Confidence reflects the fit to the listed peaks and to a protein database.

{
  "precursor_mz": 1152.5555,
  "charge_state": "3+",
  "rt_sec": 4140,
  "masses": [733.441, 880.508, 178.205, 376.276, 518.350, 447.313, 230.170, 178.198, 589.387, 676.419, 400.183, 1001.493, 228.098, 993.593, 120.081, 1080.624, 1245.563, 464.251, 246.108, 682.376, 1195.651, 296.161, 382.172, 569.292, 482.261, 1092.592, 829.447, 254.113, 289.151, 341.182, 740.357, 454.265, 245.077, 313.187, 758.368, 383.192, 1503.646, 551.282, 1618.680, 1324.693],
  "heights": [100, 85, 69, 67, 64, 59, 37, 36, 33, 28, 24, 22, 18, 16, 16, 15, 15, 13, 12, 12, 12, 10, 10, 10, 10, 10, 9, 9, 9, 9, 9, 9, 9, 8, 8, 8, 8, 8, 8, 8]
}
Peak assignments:
y1 +K[TMT6plex] 376.276
y2 +A 447.313
y3 +A 518.350
y4 +A 589.387
y5 +S 676.419
y6 +G 733.441
y7 +F 880.508
y8 +L 993.593
y9 +S 1080.624
y10 +D 1195.651
y11 +E 1324.693
b3 +SAS 246.108
b8 758.368
b3-H2O 228.098
b4-H2O 341.182
b8-H2O 740.357
int. DE 245.077
int. PPT 296.161
int. PPTS 383.192
int. PSSQ 400.183
int. PPTSV 482.261
int. PPTSVS 569.292
imm. F 120.081
whole tag 230.170
Likeliest peptide: SASLPSSQPPTSVSLFGDEDEEDSLFGSAAAK[TMT6plex] (90%)
Modified residues: a TMT 6/10/11-plex tag on K32
Elemental formula: C146[13C]4H232N35[15N]O57
Theoretical neutral mass: 3454.6467 Da
Error: -0.6 ppm
Share of listed intensity explained: 72%
Bonds covered: 13 of 31
Protein match: WASH complex subunit 2 (Washc2, Q6PGL7)
Taxon: Mus musculus
Neutral mass: 3454.645 Da

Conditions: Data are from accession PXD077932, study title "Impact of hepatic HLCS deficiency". The sample was sourced from Mus musculus. Sample conditions: run type: fraction series; material: liver; genotype: Hlcs floxed; time: 24 h fasted; tmt mix: eGFP-injected control and iCre-injected Hlcs liver knockout; fraction: 18. The peptides come from proteins digested with trypsin. The instrument was Orbitrap Fusion Lumos, and the fragmentation method was HCD.